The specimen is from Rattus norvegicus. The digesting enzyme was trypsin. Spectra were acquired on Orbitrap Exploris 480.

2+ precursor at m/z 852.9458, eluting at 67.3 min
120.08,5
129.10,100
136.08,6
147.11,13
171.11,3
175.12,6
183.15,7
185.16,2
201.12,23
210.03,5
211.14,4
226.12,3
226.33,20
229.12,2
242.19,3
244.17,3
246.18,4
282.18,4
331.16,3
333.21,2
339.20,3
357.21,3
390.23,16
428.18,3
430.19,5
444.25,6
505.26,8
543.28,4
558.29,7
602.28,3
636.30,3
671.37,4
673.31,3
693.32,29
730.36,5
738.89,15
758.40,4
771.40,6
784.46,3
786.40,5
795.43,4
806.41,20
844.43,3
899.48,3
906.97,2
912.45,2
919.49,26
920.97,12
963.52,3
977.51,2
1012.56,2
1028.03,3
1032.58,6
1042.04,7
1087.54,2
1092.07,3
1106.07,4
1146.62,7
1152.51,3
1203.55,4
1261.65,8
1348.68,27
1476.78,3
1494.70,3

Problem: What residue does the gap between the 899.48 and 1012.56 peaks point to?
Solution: Observed 113.08, residue mass 113.08, matched to leucine or isoleucine (L/I).

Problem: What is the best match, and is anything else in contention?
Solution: DIKSDNILLGMDGSVK
Match probability: 99%

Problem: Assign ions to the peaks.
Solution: 129.10 y1-H2O, 147.11 y1, 171.11 int(LG), 201.12 a2, 229.12 b2, 242.19 int(IK), 246.18 y2, 331.16 int(KSD), 333.21 y3, 339.20 b3-H2O, 357.21 b3, 390.23 y4, 430.19 int(SDNI), 444.25 b4, 505.26 y5, 636.30 y6, 673.31 b6, 693.32 y7, 730.36 b14^2, 738.89 y14^2, 758.40 a7, 786.40 b7, 795.43 y15^2, 806.41 y8, 844.43 p-NH3^2, 899.48 b8, 919.49 y9, 1012.56 b9, 1032.58 y10, 1146.62 y11, 1261.65 y12, 1348.68 y13, 1476.78 y14

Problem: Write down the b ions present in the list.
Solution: b2, b3, b4, b6, b7, b8, b9 and b14.

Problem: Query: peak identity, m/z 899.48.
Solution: The peak at m/z 899.48 is b8: the first 8 residues (DIKSDNIL), charge 1+.